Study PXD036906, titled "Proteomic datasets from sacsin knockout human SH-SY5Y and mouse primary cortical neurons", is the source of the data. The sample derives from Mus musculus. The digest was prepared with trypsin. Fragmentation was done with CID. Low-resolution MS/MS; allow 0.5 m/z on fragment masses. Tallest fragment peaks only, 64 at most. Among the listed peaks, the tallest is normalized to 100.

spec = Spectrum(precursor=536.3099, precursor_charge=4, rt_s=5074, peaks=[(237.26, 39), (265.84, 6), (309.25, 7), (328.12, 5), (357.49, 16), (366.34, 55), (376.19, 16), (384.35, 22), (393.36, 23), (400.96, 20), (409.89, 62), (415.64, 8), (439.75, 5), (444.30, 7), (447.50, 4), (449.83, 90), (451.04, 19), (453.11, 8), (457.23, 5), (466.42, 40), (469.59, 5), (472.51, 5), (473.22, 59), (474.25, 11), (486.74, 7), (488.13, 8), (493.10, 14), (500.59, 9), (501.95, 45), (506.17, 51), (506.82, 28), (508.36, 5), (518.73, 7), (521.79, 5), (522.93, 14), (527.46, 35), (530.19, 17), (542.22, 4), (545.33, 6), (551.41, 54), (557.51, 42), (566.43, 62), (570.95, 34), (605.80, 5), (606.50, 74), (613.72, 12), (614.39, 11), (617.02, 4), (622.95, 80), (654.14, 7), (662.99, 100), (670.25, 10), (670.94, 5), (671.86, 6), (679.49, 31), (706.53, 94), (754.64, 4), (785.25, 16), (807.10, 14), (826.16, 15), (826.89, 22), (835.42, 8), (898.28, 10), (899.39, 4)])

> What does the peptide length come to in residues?
Length: 18 residues.

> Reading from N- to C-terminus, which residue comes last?
K (lysine).

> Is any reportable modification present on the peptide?
Reportable modification: yes; a TMT 6/10/11-plex tag on the N-terminus and a TMT 6/10/11-plex tag on K18.

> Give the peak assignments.
376.19: y1
473.22: y2
237.26: y2++
530.19: y3
265.84: y3++
309.25: y4++
409.89: y6++
466.42: y7++
501.95: y8++
566.43: y9++
622.95: y10++
679.49: y11++
384.35: b2
785.25: b7
393.36: b7++
898.28: b8
506.17: b9++
570.95: b10++
606.50: b11++
662.99: b12++
706.53: b13++
807.10: b15++
835.42: b16++
474.25: y2 isotope
899.39: b8 isotope

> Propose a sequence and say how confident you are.
- (+229.16)-GPGGSSLLIEALSNSGPK(+229.16) [99%]

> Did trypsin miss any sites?
Count: 0.

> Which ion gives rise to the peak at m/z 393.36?
The ion at m/z 393.36 is b7++, corresponding to the first 7 residues (GPGGSSL), charge 2+.

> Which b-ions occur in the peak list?
b2, b7, b8, b9, b10, b11, b12, b13, b15 and b16.

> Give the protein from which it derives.
Translational activator of cytochrome c oxidase 1 (Taco1, Q8K0Z7), residues 139 to 156.